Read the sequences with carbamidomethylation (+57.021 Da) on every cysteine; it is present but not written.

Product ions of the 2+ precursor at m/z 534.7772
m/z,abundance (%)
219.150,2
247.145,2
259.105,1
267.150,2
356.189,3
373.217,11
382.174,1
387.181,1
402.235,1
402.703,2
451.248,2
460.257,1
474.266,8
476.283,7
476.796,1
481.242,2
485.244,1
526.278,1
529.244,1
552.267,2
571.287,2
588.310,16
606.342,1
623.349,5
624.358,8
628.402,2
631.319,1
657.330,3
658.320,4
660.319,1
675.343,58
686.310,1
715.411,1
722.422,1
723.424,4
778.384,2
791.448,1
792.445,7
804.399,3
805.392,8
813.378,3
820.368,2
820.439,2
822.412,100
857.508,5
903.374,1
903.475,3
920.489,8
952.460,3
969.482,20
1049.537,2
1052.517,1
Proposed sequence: VFFSNTPTR - very strong, 99%
Modifications: none
Error: -0.1 ppm
Matched intensity: 74%
Fragment assignments: 219.150 is a2; 247.145 is b2; 356.189 is y3-NH3; 373.217 is y3; 382.174 is int FFS; 402.703 is y7-H2O²⁺; 474.266 is y4; 481.242 is b4; 485.244 is y8²⁺; 571.287 is y5-NH3; 588.310 is y5; 657.330 is y6-H2O; 658.320 is y6-NH3; 675.343 is y6; 804.399 is y7-H2O; 805.392 is y7-NH3; 822.412 is y7; 952.460 is y8-NH3; 969.482 is y8

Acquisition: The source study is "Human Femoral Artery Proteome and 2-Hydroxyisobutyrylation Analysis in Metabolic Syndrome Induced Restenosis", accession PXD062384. Derived from Homo sapiens. Tissue ground in liquid nitrogen, lysed in Triton X-100 buffer with protease inhibitors, acetone precipitated, trypsin digested, reduced and alkylated, desalted on Strata X SPE; Khib peptide enrichment for the modification analysis; timsTOF Pro LC-MS/MS. Proteolysis was carried out with trypsin. The mass spectrometer used for acquisition was timsTOF Pro. Charge deconvolution was applied to those fragments whose charge was readable.